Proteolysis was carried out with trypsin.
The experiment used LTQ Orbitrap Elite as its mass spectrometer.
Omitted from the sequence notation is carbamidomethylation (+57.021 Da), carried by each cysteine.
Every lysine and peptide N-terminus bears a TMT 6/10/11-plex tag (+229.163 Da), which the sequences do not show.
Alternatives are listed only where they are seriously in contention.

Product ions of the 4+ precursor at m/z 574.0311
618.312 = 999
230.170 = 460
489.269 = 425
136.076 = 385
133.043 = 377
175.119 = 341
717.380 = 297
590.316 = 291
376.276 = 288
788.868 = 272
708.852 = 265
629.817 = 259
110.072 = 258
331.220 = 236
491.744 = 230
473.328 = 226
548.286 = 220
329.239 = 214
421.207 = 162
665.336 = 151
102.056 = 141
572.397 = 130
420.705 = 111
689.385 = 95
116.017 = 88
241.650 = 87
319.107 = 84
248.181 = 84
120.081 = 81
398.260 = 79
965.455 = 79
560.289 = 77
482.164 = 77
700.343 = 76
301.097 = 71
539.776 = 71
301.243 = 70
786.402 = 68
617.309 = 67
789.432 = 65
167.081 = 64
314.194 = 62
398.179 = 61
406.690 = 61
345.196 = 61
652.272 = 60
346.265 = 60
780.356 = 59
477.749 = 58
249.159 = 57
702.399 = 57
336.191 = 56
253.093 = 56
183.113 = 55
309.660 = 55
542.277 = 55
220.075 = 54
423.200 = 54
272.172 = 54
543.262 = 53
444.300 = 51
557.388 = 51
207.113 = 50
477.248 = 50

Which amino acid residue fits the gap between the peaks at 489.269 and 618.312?
The peaks are 129.043 apart, matching glutamate (E) with residue mass 129.043.

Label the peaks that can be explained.
102.056 immonium E, 110.072 immonium H, 133.043 immonium C(cam), 136.076 immonium Y, 175.119 y1, 230.170 whole tag, 253.093 HD internal, 301.097 CSA-H2O internal, 301.243 a1, 314.194 y2-NH3, 319.107 CSA internal, 329.239 b1, 331.220 y2, 398.179 y6-NH3²⁺, 406.690 y6²⁺, 423.200 GLHD internal, 482.164 HDND internal, 489.269 b2, 491.744 y8²⁺, 539.776 y9-NH3²⁺, 542.277 y4-H2O, 543.262 y4-NH3, 548.286 y9²⁺, 560.289 y4, 590.316 a3, 618.312 b3, 629.817 y10²⁺, 665.336 y11²⁺, 689.385 a4, 700.343 y12-NH3²⁺, 708.852 y12²⁺, 717.380 b4, 780.356 y13-NH3²⁺, 788.868 y13²⁺, 965.455 y8-NH3

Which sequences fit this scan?
VCEVCSAYLGLHDNDRR
Reliability: firm, 99%